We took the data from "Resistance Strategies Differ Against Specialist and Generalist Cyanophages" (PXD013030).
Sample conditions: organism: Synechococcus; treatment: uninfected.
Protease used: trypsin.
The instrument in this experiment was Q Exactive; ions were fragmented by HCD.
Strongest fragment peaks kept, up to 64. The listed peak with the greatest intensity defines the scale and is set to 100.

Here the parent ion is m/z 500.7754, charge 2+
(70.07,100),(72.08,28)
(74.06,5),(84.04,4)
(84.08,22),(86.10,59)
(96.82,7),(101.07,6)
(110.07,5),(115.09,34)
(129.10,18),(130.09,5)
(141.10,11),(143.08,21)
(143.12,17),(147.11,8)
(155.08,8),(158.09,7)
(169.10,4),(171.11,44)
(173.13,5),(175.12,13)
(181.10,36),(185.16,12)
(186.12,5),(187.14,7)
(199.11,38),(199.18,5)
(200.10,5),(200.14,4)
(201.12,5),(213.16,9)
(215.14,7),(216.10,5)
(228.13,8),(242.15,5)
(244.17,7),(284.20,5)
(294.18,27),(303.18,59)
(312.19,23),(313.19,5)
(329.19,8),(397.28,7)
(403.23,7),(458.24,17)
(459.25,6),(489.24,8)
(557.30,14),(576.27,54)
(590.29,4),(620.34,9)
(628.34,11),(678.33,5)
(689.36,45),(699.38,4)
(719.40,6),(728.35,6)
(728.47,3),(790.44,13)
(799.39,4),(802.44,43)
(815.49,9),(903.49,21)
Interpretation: PTLLSADQR (0.99)
Modified residues: none; Chemical formula: C42H73N13O15; Share of listed intensity explained: 61%; Cleavages seen: 7 of 8; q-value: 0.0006; Measured neutral mass: 999.536 Da; Order taken from the database: A6-D7
Interpreted peaks: {"175.12": "y1", "303.18": "y2", "489.24": "y4", "576.27": "y5", "689.36": "y6", "802.44": "y7", "903.49": "y8", "199.11": "b2", "312.19": "b3", "158.09": "y1-NH3", "181.10": "b2-H2O", "294.18": "b3-H2O", "171.11": "a2", "284.20": "a3", "173.13": "int. LS-CO", "187.14": "int. TL-CO", "201.12": "int. LS", "215.14": "int. TL", "70.07": "imm(P)", "74.06": "imm(T)", "84.04": "imm(Q-NH3)", "86.10": "imm(L/I)", "101.07": "imm(Q)"}